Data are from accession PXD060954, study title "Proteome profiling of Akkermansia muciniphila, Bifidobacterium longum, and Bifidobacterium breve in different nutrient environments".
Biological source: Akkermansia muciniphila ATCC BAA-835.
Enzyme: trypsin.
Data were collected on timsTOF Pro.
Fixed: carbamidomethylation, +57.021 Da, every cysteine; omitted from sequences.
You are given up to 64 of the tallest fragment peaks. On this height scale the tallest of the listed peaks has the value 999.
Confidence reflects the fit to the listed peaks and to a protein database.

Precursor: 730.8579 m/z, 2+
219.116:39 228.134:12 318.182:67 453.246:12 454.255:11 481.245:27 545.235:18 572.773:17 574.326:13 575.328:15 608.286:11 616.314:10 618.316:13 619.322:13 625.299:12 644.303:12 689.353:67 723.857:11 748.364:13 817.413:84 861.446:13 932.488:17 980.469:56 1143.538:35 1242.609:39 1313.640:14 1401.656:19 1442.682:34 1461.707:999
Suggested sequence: FAVYYQDATLNR
Reliability: high
Modified residues: none
Formula: C67H97N17O20
Calculated mass: 1459.7096 Da
Precursor mass error: -5.7 ppm
Intensity explained: 28%
Cleavages seen: 7 of 11
Observed mass: 1459.701 Da
Order taken from the database: A8-R12
Peak assignments:
219.116 39 b2
228.134 12 none
318.182 67 b3
453.246 12 a4
454.255 11 none
481.245 27 b4
545.235 18 none
572.773 17 none
574.326 13 y5
575.328 15 none
608.286 11 none
616.314 10 a5
618.316 13 none
619.322 13 none
625.299 12 none
644.303 12 b5
689.353 67 y6
723.857 11 none
748.364 13 none
817.413 84 y7
861.446 13 none
932.488 17 none
980.469 56 y8
1143.538 35 y9
1242.609 39 y10
1313.640 14 y11
1401.656 19 none
1442.682 34 none
1461.707 999 none